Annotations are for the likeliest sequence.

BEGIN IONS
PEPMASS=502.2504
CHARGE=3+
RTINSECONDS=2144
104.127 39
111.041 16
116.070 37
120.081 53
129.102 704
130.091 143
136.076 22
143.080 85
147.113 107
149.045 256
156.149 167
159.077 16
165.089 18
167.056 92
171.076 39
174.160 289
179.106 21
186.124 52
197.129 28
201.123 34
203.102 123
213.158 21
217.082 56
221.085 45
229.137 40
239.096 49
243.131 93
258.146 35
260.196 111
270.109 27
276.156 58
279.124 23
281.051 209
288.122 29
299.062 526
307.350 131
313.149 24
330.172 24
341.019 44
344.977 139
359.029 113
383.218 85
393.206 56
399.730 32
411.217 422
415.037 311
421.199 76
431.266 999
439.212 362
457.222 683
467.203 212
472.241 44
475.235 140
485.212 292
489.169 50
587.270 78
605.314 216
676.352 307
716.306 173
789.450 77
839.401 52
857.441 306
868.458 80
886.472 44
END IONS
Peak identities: 129.102 y1-H2O, 676.352 y6, 605.314 y5, 716.306 b6, 147.113 y1, 587.270 b5, 276.156 y2, 472.241 b4, 258.146 y2-H2O
Plausible peptides:
1. DKEVDELASELEK, 90%
Molecular formula: C63H105N15O27; Mass error: -0.7 ppm; Intensity explained: 19%; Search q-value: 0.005; Neutral mass: 1503.729 Da; Order taken from the database: D1-V4, S9-L11

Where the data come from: Digestion was done with trypsin.